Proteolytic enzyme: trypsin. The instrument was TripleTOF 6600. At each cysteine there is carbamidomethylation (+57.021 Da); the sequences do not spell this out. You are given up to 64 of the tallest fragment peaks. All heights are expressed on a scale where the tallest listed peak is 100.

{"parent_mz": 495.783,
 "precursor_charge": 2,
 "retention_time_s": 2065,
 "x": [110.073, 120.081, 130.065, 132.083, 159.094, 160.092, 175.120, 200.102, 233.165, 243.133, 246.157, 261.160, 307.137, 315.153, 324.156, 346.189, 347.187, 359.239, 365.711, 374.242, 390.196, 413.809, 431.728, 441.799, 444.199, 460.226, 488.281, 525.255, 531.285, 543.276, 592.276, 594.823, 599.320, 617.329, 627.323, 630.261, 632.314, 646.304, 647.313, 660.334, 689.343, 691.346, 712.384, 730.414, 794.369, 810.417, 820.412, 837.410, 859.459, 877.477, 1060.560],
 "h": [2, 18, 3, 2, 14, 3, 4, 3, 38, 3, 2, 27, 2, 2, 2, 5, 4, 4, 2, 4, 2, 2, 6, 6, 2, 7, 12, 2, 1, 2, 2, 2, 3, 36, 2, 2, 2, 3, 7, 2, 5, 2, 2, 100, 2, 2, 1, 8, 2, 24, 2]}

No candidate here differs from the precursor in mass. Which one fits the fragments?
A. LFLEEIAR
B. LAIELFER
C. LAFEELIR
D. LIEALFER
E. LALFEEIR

Candidate A.

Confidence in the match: firm
What each peak is:
- y1, 175.12
- y2, 246.16
- y3, 359.24
- y4, 488.28
- y5, 617.33
- y6, 730.41
- y6++, 365.71
- y7, 877.48
- b2, 261.16
- b3, 374.24
- y5-H2O, 599.32
- y7-H2O, 859.46
- a2, 233.17
- LE internal, 243.13
- F immonium, 120.08